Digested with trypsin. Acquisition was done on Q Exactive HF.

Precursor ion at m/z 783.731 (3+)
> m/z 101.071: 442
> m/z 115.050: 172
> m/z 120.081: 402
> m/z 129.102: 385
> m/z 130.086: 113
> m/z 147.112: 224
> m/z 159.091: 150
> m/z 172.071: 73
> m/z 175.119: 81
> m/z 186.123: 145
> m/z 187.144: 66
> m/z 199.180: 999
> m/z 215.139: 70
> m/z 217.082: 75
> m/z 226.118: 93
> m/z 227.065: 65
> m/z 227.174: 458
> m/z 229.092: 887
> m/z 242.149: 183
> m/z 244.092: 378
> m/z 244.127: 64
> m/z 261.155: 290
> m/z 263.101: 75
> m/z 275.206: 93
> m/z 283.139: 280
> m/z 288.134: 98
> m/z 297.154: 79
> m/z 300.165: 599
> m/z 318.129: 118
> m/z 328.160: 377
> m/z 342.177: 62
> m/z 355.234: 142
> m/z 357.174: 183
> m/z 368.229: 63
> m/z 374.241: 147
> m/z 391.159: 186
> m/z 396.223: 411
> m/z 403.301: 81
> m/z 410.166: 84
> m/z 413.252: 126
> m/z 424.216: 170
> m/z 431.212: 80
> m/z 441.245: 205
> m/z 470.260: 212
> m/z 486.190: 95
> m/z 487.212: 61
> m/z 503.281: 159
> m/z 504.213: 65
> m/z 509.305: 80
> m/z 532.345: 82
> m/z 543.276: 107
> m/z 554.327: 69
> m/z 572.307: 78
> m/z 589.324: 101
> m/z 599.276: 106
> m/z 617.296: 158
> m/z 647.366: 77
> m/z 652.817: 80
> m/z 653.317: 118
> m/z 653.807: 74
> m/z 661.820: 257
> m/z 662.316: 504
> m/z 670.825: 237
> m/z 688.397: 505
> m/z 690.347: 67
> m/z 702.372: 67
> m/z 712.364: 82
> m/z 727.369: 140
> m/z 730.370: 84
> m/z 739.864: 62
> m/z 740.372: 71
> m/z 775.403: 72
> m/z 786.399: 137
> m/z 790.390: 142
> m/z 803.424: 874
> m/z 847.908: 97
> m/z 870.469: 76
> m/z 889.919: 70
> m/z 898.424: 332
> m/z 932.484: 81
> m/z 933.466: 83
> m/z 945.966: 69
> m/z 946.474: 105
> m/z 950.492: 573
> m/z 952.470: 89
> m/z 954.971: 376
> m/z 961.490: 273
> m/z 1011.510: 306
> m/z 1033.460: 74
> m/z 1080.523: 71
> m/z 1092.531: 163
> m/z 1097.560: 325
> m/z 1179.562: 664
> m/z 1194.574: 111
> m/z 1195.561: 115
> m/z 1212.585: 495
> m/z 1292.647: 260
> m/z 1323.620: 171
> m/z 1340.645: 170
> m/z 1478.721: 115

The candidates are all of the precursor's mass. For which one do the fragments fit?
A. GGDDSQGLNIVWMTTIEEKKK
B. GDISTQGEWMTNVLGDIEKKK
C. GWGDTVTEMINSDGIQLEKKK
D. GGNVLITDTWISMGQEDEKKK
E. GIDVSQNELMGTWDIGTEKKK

The answer is D.

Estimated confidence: near certain
Matched peaks: 229.09 = b3; 1179.56 = y10; 300.17 = a4; 101.07 = imm Q; 129.10 = y1-H2O; 328.16 = b4; 954.97 = y16^2; 898.42 = y15^2; 1011.51 = y17^2; 961.49 = y8; 1292.65 = y11; 147.11 = y1; 441.25 = b5; 115.05 = b2; 424.22 = b5-NH3; 1092.53 = y9; 159.09 = imm W; 790.39 = y13^2; 413.25 = a5; 318.13 = TDT internal; 1478.72 = y12; 130.09 = y1-NH3; 946.47 = y16-H2O^2 iso1; 847.91 = y14^2; 275.21 = y2; 532.35 = y4; 403.30 = y3; 431.21 = ITDT internal; 647.37 = y5; 740.37 = y12^2 iso1; 889.92 = y15-NH3^2; 554.33 = b6; 945.97 = y16-H2O^2; 739.86 = y12^2
Likely interfering peptide: LLQDFFNGKELNK (2+), giving 227.17 = b2; 261.16 = y2; 355.23 = b3; 374.24 = y3; 470.26 = b4; 503.28 = y4; 688.40 = y6